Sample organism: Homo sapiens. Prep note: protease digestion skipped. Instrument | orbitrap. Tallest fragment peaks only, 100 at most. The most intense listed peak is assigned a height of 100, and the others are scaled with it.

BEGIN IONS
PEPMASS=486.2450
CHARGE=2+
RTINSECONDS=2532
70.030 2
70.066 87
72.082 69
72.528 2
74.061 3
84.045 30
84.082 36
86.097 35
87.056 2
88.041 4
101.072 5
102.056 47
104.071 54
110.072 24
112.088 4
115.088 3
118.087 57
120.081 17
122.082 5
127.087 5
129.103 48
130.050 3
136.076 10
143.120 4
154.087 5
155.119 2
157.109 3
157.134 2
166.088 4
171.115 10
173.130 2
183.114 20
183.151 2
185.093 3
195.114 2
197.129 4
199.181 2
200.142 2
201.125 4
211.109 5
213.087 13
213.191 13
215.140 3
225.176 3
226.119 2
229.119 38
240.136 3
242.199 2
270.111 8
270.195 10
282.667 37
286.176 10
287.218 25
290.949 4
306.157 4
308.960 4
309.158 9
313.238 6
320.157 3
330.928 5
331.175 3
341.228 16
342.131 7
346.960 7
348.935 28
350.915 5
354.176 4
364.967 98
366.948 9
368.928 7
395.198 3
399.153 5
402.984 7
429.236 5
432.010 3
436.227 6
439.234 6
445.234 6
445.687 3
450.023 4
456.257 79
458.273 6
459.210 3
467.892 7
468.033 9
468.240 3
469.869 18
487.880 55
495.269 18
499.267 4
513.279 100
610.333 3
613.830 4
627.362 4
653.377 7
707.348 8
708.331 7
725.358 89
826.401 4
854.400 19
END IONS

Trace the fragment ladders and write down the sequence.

The precursor m/z of 486.2450 at charge 2+ translates to a neutral mass of 970.475 Da.

The b series is read from the N-terminus and starts from a proton (1.007):
b2 270.195: +269.188 = perhaps L/I + R (order unknown)
b3 341.228: +71.033 = A
b4 456.257: +115.029 = D
b5 513.279: +57.022 = G
b6 610.333: +97.054 = P
b7 725.358: +115.025 = D
b8 854.400: +129.042 = E
Delta (MH+ - H2O - last b): 99.07 = V

These steps get as far as <269.188>ADGPDEV, leaving the gaps open.

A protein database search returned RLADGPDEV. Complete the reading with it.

269.188: RL, 269.185 by calculation
Its calculated mass is 970.472 Da, and the precursor gives 970.475.

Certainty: 99%
Peak assignments:
70.07 → immonium P
72.08 → immonium V
84.05 → immonium E-H2O
86.10 → immonium L/I
88.04 → immonium D
102.06 → immonium E
112.09 → immonium R-NH3
118.09 → y1
185.09 → PD-CO internal
213.09 → PD internal
229.12 → y2-H2O
242.20 → a2
270.11 → DGP internal
270.20 → b2
313.24 → a3
341.23 → b3
342.13 → PDE internal
354.18 → b7-H2O++
399.15 → GPDE internal
439.23 → b4-NH3
456.26 → b4
459.21 → y4
495.27 → b5-H2O
513.28 → b5
610.33 → b6
707.35 → b7-H2O
708.33 → b7-NH3
725.36 → b7
826.40 → a8
854.40 → b8